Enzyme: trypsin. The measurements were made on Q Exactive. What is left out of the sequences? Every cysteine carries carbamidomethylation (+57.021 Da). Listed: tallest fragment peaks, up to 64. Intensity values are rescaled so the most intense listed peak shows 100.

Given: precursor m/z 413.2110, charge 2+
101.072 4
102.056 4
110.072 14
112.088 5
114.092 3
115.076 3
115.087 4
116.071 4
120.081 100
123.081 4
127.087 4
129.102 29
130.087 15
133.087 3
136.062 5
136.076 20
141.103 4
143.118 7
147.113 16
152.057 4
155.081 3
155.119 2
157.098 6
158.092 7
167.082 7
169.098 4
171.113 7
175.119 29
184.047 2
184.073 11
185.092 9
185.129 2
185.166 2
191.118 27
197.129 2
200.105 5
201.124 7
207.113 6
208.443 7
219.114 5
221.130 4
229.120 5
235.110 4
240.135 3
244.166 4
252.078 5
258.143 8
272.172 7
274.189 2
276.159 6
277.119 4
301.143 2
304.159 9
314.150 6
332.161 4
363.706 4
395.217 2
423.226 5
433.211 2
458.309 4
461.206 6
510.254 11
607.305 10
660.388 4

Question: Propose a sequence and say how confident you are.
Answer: FAPSFEK
ID confidence: 99%

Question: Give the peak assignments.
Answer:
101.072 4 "?"
102.056 4 "imm. E"
110.072 14 "?"
112.088 5 "?"
114.092 3 "?"
115.076 3 "?"
115.087 4 "?"
116.071 4 "?"
120.081 100 "imm. F"
123.081 4 "?"
127.087 4 "?"
129.102 29 "y1-H2O"
130.087 15 "y1-NH3"
133.087 3 "?"
136.062 5 "?"
136.076 20 "?"
141.103 4 "internal AP-CO"
143.118 7 "?"
147.113 16 "y1"
152.057 4 "?"
155.081 3 "?"
155.119 2 "?"
157.098 6 "internal PS-CO"
158.092 7 "?"
167.082 7 "internal PS-H2O"
169.098 4 "internal AP"
171.113 7 "?"
175.119 29 "?"
184.047 2 "?"
184.073 11 "?"
185.092 9 "internal PS"
185.129 2 "?"
185.166 2 "?"
191.118 27 "a2"
197.129 2 "?"
200.105 5 "?"
201.124 7 "?"
207.113 6 "internal SF-CO"
208.443 7 "?"
219.114 5 "b2"
221.130 4 "?"
229.120 5 "?"
235.110 4 "internal SF"
240.135 3 "?"
244.166 4 "?"
252.078 5 "?"
258.143 8 "y2-H2O"
272.172 7 "?"
274.189 2 "?"
276.159 6 "y2"
277.119 4 "internal FE"
301.143 2 "?"
304.159 9 "y5(2+)"
314.150 6 "internal PSF-H2O"
332.161 4 "internal PSF"
363.706 4 "?"
395.217 2 "?"
423.226 5 "y3"
433.211 2 "?"
458.309 4 "?"
461.206 6 "internal PSFE"
510.254 11 "y4"
607.305 10 "y5"
660.388 4 "?"

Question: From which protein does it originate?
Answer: Clustered mitochondria protein homolog (clu1, Q7RY84), residues 515 to 521.

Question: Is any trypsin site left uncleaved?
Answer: None.